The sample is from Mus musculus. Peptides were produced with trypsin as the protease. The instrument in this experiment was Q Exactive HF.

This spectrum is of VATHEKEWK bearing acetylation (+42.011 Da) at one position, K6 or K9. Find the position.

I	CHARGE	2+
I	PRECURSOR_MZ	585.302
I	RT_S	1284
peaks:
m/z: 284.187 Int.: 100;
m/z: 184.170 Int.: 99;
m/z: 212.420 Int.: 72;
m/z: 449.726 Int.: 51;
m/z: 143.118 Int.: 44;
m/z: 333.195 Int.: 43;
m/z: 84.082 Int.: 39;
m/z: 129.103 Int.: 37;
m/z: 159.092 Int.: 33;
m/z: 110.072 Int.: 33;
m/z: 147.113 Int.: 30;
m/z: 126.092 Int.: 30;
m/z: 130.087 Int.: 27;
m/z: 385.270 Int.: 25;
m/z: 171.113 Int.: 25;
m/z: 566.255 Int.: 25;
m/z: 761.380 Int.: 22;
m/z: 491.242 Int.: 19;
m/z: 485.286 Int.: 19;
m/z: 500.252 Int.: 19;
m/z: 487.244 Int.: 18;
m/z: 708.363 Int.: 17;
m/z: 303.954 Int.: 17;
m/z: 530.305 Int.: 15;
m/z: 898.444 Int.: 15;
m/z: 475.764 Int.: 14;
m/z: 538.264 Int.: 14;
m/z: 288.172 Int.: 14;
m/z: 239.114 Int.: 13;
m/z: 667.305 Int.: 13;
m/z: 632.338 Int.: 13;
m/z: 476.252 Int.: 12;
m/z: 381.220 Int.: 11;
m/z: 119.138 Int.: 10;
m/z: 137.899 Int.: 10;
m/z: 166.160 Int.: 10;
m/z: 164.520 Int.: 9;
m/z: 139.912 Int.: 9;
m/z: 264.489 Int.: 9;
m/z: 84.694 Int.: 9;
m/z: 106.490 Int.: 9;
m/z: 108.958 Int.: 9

The modification is located at K6, i.e. VATHEK[+42.0106]EWK. K6 fits y_1 at 147.113, y_2 at 333.195 and b_6 at 708.363; the alternative, K9, fails to.

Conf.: 99%
Assignments: y_1 at 147.113 | y_2 at 333.195 | y_4 at 632.338 | y_5 at 761.380 | y_6 at 898.444 | y_6^2+ at 449.726 | y_7^2+ at 500.252 | b_2 at 171.113 | b_5 at 538.264 | b_6 at 708.363 | y_1-H2O at 129.103 | y_1-NH3 at 130.087 | y_7-H2O^2+ at 491.242 | a_2 at 143.118 | int. HEK[+42.0106]E at 566.255 | Imm-K-NH3 at 84.082 | Imm-H at 110.072 | Imm-K(ac)-NH3 at 126.092 | Imm-W at 159.092